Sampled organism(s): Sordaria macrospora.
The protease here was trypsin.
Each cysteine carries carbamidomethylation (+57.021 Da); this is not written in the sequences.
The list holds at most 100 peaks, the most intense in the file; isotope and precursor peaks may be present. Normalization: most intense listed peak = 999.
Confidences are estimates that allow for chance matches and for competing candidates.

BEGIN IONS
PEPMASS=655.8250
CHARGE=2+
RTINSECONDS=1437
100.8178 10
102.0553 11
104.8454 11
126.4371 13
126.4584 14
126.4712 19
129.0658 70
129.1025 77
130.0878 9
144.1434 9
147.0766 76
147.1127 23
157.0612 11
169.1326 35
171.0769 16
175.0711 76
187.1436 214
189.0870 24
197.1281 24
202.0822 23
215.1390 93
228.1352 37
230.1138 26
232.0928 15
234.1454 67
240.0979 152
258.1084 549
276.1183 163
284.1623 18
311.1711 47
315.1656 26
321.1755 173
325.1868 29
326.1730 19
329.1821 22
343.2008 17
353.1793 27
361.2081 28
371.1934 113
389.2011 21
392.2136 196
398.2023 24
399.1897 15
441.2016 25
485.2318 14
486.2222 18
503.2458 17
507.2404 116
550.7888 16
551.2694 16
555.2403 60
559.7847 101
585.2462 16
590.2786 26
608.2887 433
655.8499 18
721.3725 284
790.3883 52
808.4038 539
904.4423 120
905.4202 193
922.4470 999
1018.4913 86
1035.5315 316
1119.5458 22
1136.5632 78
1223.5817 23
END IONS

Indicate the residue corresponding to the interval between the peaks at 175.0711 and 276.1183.
The spacing comes out at 101.0472. That corresponds to threonine (T), residue mass 101.0477.

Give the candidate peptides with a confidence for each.
* SSTLNSLTDASSK - 99%

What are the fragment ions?
129.1025 y(1)-H2O, 130.0878 y(1)-NH3, 147.0766 a(2), 147.1127 y(1), 157.0612 b(2)-H2O, 171.0769 internal ST-H2O, 175.0711 b(2), 187.1436 internal TL-CO, 189.0870 internal ST, 197.1281 internal TL-H2O, 202.0822 internal NS, 215.1390 internal TL, 228.1352 internal LN, 234.1454 y(2), 258.1084 b(3)-H2O, 276.1183 b(3), 311.1711 internal TLN-H2O, 315.1656 internal LNS, 321.1755 y(3), 329.1821 internal TLN, 361.2081 a(4), 371.1934 b(4)-H2O, 389.2011 b(4), 392.2136 y(4), 485.2318 b(5)-H2O, 486.2222 b(5)-NH3, 503.2458 b(5), 507.2404 y(5), 559.7847 y(11)-H2O²⁺, 590.2786 b(6), 608.2887 y(6), 721.3725 y(7), 790.3883 y(8)-H2O, 808.4038 y(8), 904.4423 y(9)-H2O, 905.4202 y(9)-NH3, 922.4470 y(9), 1035.5315 y(10), 1119.5458 y(11)-NH3

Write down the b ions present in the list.
b2, b3, b4, b5 and b6.